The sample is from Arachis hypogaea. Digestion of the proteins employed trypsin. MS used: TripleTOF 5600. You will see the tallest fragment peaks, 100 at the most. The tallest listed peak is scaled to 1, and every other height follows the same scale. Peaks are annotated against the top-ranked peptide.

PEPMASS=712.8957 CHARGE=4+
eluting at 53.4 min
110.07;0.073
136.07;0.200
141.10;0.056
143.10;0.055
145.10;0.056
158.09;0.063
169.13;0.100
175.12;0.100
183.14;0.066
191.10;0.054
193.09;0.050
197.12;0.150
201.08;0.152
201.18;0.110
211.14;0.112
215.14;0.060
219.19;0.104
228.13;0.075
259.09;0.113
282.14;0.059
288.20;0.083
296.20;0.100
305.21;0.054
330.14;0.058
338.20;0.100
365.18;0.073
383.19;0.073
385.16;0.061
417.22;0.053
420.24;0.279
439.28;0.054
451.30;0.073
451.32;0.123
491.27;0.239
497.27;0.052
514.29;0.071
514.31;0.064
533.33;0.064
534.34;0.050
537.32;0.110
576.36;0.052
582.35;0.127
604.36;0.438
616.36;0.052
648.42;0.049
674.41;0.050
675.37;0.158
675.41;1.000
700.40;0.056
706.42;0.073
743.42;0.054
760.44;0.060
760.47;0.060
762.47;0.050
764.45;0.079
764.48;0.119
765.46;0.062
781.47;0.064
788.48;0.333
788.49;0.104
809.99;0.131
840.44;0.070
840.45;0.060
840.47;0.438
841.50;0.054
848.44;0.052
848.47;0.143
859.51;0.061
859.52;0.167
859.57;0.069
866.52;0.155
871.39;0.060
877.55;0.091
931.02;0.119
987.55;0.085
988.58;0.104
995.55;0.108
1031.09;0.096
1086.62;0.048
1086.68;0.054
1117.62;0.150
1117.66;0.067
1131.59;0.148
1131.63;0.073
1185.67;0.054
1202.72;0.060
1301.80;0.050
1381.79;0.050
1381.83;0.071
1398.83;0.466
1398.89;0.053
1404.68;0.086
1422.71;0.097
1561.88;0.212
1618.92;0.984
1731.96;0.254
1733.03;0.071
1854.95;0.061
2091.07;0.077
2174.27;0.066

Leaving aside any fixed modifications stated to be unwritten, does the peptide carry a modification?
Yes - an iTRAQ 8-plex tag on the N-terminus.

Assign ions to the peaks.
[(675.41, "b4"), (1618.92, "y15"), (1398.83, "y13"), (604.36, "b3"), (788.48, "b5"), (420.24, "b1"), (1731.96, "y16"), (491.27, "b2"), (1561.88, "y14"), (859.52, "b6"), (866.52, "y16(2+)"), (1117.62, "b8"), (848.47, "y8"), (931.02, "y17(2+)"), (995.55, "y18(2+)"), (296.20, "int PVV"), (987.55, "y9-NH3"), (1202.72, "y11"), (841.50, "b6-H2O"), (1185.67, "y11-NH3"), (417.22, "int GYPV"), (576.36, "a3"), (1381.79, "y13-NH3"), (648.42, "int PVVVRP"), (1086.62, "y10-NH3")]

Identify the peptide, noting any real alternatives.
[+304.2054]-DALAIAEEIGYPVVVRPSYVLGGR (confident)

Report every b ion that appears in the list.
b1, b2, b3, b4, b5, b6 and b8.

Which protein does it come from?
Carbamoyl phosphate synthase arginine-specific large chain, chloroplastic (Ahy_A08g039279, A0A445BW99), residues 801 to 824 (not unique: other genes encoding it, 1).

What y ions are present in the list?
y8, y11, y13, y14, y15, y16, y17 and y18.

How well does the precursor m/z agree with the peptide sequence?
Calculation gives m/z 712.9023, hence an error of -9.3 ppm.